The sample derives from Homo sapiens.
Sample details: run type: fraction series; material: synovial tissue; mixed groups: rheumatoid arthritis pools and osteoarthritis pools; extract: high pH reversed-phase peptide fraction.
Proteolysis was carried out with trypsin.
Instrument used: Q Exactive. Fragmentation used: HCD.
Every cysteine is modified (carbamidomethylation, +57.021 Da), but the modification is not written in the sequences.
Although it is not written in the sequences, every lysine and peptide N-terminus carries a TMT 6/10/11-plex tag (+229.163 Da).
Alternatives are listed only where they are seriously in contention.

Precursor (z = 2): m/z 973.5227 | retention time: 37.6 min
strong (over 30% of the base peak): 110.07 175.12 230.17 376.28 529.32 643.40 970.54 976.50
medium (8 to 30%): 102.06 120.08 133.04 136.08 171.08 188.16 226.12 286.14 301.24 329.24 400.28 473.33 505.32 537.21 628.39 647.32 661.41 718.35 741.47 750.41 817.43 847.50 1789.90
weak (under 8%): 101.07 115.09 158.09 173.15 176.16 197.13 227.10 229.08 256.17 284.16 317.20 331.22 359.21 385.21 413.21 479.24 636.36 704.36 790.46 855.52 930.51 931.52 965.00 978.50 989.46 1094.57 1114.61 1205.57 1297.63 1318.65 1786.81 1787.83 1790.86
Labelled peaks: 102.06 imm. E, 230.17 intact tag, 301.24 a1, 329.24 b1, 376.28 y1, 400.28 b2, 505.32 y2, 529.32 b3, 628.39 b4, 636.36 y3, 741.47 b5, 855.52 b6, 965.00 p-NH3 2+, 970.54 b7, 976.50 y6, 1205.57 y8, 1318.65 y9
Proposed peptide: VAEVLNDPENMEK, high
Mods: only the fixed ones
Precursor error: +3.9 ppm
Share of listed intensity explained: 46%
Backbone bonds with an ion: 10 of 12
Protein: Kinesin light chain 1 (KLC1, Q07866)
Location: 506-518
Observed mass: 1945.031 Da
Order not fixed by the main ion series: P8-N10